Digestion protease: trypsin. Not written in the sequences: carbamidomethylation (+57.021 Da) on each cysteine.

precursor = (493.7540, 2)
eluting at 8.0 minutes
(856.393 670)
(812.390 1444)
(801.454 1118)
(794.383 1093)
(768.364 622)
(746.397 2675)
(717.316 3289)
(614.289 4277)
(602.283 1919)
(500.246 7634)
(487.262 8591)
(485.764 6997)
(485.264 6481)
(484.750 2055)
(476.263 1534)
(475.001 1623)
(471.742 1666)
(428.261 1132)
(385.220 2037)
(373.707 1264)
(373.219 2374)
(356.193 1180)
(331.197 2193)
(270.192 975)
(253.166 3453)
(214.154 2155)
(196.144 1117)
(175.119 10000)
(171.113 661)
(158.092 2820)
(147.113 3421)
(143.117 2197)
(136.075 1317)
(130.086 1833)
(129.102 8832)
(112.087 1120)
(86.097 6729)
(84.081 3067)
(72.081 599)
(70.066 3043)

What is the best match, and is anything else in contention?
#1 IRDDNPTR (99%)

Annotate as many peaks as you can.
y1 175.119, y3 373.219, y4 487.262, y5 602.283, y6 717.316, b2 270.192, b3 385.220, b4 500.246, b5 614.289, b7 812.390, y1-NH3 158.092, y3-NH3 356.193, y7-NH3 856.393, b2-NH3 253.166, b7-H2O 794.383, p-H2O++ 484.750, P immonium 70.066, L/I immonium 86.097, R-NH3 immonium 112.087

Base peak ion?
m/z: 175.119 | Ion: y1 | Description: the last residue (R), charge 1+

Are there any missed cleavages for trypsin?
Uncut after R2; total 1.